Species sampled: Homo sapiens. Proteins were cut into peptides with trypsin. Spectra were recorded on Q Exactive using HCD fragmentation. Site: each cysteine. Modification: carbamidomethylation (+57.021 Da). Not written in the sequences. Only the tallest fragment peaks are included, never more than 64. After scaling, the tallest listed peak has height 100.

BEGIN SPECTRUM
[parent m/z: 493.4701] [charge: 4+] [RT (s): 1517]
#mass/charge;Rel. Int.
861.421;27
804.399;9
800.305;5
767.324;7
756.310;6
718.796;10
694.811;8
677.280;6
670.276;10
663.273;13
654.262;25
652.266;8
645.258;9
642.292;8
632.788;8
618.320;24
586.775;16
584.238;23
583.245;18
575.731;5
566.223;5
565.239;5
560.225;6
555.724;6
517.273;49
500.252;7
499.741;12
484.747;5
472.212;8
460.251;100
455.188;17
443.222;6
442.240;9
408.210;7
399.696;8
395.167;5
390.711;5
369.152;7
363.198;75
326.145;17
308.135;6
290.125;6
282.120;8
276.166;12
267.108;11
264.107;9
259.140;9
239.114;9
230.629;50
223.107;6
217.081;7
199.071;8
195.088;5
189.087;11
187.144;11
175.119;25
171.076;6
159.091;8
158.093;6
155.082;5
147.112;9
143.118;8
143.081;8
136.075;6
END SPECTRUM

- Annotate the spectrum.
  - 175.119: y1+ +R
- 276.166: y2+ +T
- 363.198: y3+ +S
- 460.251: y4+ +P
- 230.629: y4++
- 517.273: y5+ +G
- 259.140: y5++
- 618.320: y6+ +T
- 804.399: y7+ +W
- 861.421: y8+ +G
- 499.741: y9++ +H
- 586.775: y11++ +SS
- 694.811: y13++ +SE
- 189.087: b2+ +ST
- 326.145: b3+ +H
- 455.188: b4+ +E
- 583.245: b5+ +Q
- 670.276: b6+ +S
- 555.724: b10++
- 584.238: b11++ +G
- 677.280: b12++ +W
- 756.310: b14++ +TG
- 158.093: y1-NH3+
- 442.240: y4-H2O+
- 443.222: y4-NH3+
- 642.292: y12-H2O++
- 171.076: b2-H2O+
- 308.135: b3-H2O+
- 565.239: b5-H2O+
- 566.223: b5-NH3+
- 652.266: b6-H2O+
- 718.796: b13-H2O++
- 155.082: internal GP
- 195.088: internal HG
- 199.071: internal SE-H2O
- 217.081: internal SE
- 239.114: internal TH
- 264.107: internal SHG-H2O
- 267.108: internal HE
- 282.120: internal SHG
- 369.152: internal SSHG
- 395.167: internal HEQ
- 159.091: Imm-W

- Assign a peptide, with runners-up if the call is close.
    STHEQSESSHGWTGPSTR [confident]

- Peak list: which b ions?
  b2, b3, b4, b5, b6, b10, b11, b12 and b14.

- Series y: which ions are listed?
  y1, y2, y3, y4, y5, y6, y7, y8, y9, y11 and y13.